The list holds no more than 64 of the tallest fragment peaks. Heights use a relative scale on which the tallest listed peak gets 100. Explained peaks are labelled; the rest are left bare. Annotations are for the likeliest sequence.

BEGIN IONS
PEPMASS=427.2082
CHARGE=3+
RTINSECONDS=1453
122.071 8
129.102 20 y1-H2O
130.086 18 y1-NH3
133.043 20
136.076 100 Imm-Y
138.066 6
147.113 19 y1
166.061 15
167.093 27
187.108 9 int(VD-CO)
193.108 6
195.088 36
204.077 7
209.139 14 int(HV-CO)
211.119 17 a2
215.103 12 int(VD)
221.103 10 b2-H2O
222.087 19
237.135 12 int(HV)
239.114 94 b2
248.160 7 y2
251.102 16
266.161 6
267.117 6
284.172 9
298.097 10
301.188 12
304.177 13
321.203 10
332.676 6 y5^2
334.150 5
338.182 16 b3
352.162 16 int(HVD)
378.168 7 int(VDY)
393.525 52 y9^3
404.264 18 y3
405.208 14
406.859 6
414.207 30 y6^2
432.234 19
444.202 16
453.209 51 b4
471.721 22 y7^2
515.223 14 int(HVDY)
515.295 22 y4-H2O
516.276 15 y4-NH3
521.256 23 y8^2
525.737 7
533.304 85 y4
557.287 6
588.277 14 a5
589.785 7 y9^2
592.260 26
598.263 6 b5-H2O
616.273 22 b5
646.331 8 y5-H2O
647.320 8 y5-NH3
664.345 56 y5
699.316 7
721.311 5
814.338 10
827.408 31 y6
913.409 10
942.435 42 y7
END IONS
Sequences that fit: {"THVDYMERTK": "firm, 99%"}
Elemental formula: C54H86N16O18S | Calculated monoisotopic mass: 1278.6027 Da | Intensity explained: 72% | Backbone bonds with an ion: 9 of 9 | From protein: JNK-interacting protein 3 (LOC113506656, A0A7E5WWT9) | Position in protein: 169-178 | Protein's organism: Trichoplusia ni | Neutral mass: 1278.603 Da | Order taken from the database: none

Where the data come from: The sample was sourced from Trichoplusia ni. Sample conditions: strain: High Five cells; material: purified recombinant human UBR4/KCMF1/CALM1 complex with copurified insect proteins; extract: HisTrap affinity and size-exclusion purification. The protease here was trypsin. The measurements used Orbitrap Exploris 480 as the mass spectrometer and HCD for fragmentation.